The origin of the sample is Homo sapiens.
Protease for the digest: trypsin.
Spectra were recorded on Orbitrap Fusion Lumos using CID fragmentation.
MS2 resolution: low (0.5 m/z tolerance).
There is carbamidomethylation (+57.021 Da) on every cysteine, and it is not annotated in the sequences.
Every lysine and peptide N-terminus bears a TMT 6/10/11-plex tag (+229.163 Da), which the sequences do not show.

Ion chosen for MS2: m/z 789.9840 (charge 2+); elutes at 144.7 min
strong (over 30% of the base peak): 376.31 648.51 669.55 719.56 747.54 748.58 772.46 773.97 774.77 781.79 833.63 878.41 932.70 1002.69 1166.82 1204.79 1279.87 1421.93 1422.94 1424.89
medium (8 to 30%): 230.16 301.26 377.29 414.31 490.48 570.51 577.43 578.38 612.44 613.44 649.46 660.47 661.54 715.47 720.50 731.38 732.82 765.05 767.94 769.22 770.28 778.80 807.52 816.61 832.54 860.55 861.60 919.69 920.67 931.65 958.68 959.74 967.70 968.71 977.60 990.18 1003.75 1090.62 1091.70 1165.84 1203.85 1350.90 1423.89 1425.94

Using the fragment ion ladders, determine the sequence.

Precursor record: m/z 789.9840 | charge 2+ | neutral mass 1577.953 Da.

y series, read from the C-terminus, starting from water plus a proton (19.018):
y1 376.31: +357.29 = K(+229.16)
y? 660.47: +284.16 = a gap consistent with F + H, or H + M(+15.99), or Q + R
y? 747.54: +87.07 = S
y? 860.55: +113.01 = L/I
y? 931.65: +71.10 = A
y? 1002.69: +71.04 = A
y? 1165.84: +163.15 = Y
Beyond the last y ion, up to the whole peptide (MH+): 413.12 = a gap consistent with A + L/I, or P + S, after taking off the terminal +229.16

b-ion ladder, read starting at the N-terminus, from a single proton (1.007):
b1 301.26: +300.25 = A with the terminal +229.16
b2 414.31: +113.05 = L/I
b3 577.43: +163.12 = Y
b4 648.51: +71.08 = A
b5 719.56: +71.05 = A
b6 832.54: +112.98 = L/I
b7 919.69: +87.15 = S
b9 1090.62: +170.93 = a gap consistent with G + N
b10 1203.85: +113.23 = L/I
MH+ minus water minus the last b ion: 357.10 = K(+229.16)

The steps fix ALYAALS(170.93 Da)LK, where a mass stands for residues that they leave open. L stands for leucine or isoleucine, which have the same mass.

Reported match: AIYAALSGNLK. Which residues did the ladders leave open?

GN weighs 171.064, for the gap of 170.93.
The peptide's calculated mass is 1577.955 Da.

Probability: 0.99
Interpreted peaks: [(376.31, "y1"), (660.47, "y4"), (747.54, "y5"), (860.55, "y6"), (931.65, "y7"), (1002.69, "y8"), (1165.84, "y9"), (301.26, "b1"), (414.31, "b2"), (577.43, "b3"), (648.51, "b4"), (719.56, "b5"), (832.54, "b6"), (919.69, "b7"), (1090.62, "b9"), (1203.85, "b10"), (958.68, "b8-H2O"), (748.58, "y5 13C"), (1091.70, "b9 13C")]